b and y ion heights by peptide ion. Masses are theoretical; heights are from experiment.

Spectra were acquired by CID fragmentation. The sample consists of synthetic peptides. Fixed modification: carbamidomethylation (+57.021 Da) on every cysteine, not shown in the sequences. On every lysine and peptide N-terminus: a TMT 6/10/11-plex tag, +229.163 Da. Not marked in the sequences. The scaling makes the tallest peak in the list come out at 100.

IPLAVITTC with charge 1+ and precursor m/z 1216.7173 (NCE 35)
343.254 4 b1
381.144 7 y3
440.307 2 b2
494.228 10 y4
553.391 10 b3
624.428 43 b4
723.497 86 b5
836.581 100 b6
874.470 42 y8
937.628 60 b7
1038.676 29 b8

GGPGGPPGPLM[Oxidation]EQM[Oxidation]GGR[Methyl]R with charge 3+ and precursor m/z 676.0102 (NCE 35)
175.119 1 y1
201.632 1 y3(2+)
230.143 21 y4(2+)
287.192 12 b1
303.661 4 y5(2+)
344.213 14 b2
345.236 14 y2
367.690 31 y6(2+)
432.211 9 y7(2+)
441.266 4 b3
459.279 5 y4
498.287 14 b4
505.729 5 y8(2+)
555.309 100 b5
562.271 9 y9(2+)
606.314 10 y5
610.797 19 y10(2+)
639.308 30 y11(2+)
652.362 27 b6
687.834 7 y12(2+)
734.373 7 y6
736.361 11 y13(2+)
749.414 6 b7
764.872 8 y14(2+)
806.436 48 b8
841.909 28 y16(2+)
863.415 12 y7
870.419 15 y17(2+)
903.489 61 b9
926.456 44 b17(2+)
1016.573 13 b10
1163.608 2 b11
1277.609 1 y11
1292.651 19 b12
1420.709 1 b13

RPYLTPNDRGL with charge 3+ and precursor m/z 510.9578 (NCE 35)
193.639 2 b1(2+)
230.629 8 y4(2+)
323.697 4 b3(2+)
336.177 12 y6(2+)
345.224 31 y3
380.239 12 b4(2+)
386.271 10 b1
430.763 18 b5(2+)
443.243 4 y8(2+)
460.251 6 y4
479.290 29 b6(2+)
483.324 10 b2
536.311 16 b7(2+)
573.301 4 y10(2+)
574.294 12 y5
593.825 100 b8(2+)
646.387 2 b3
671.347 47 y6
671.875 18 b9(2+)
700.386 2 b10(2+)
759.471 4 b4
772.395 12 y7
860.519 4 b5
885.479 2 y8
1145.595 2 y10